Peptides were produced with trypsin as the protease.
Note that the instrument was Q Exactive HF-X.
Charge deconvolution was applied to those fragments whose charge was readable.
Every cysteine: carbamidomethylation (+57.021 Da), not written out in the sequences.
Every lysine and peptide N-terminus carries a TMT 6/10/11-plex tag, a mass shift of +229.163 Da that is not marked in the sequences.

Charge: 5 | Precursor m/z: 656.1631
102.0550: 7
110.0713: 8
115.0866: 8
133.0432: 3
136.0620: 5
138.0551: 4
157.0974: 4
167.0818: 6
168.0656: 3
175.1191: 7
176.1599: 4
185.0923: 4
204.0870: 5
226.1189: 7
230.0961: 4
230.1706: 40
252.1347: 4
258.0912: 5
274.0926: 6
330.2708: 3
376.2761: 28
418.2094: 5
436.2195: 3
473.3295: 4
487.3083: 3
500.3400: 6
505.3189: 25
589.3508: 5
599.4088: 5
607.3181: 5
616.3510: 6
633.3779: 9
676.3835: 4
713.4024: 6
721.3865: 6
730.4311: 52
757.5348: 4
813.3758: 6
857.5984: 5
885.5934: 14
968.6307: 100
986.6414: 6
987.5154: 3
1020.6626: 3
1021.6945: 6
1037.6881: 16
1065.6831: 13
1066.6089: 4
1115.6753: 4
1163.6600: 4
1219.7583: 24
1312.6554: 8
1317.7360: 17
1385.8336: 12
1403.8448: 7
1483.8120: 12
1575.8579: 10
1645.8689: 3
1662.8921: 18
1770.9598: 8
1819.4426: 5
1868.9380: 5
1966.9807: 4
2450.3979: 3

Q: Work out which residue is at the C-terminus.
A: Lysine, written K.

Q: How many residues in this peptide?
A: Number of residues: 22.

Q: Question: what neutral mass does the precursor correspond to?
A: By the relation M = (m/z − 1.00728) × 5, M is 3275.779 Da.

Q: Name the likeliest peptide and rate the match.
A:
- VKAQT[Phospho]PPGPSLSGSKSPCPQEK [98%]

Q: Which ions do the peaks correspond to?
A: {"102.0550": "imm E", "133.0432": "imm C(cam)", "157.0974": "internal PS-CO", "167.0818": "internal PS-H2O", "185.0923": "internal PS", "226.1189": "internal PQ", "230.0961": "internal PC-CO", "230.1706": "intact tag", "252.1347": "internal PPG", "258.0912": "internal PC", "376.2761": "y1", "436.2195": "internal PPGPS", "487.3083": "y2-H2O", "505.3189": "y2", "589.3508": "internal SGSK", "616.3510": "y3-NH3", "633.3779": "y3", "713.4024": "y4-NH3", "730.4311": "y4", "757.5348": "b3", "857.5984": "a4", "885.5934": "b4", "968.6307": "b5-H3PO4", "987.5154": "y6", "1065.6831": "b6-H3PO4", "1066.6089": "b5", "1163.6600": "b6", "1219.7583": "b8-H3PO4", "1317.7360": "b8", "1403.8448": "b10-H3PO4", "1483.8120": "b10-H2O", "1575.8579": "y10", "1645.8689": "y11-NH3", "1662.8921": "y11"}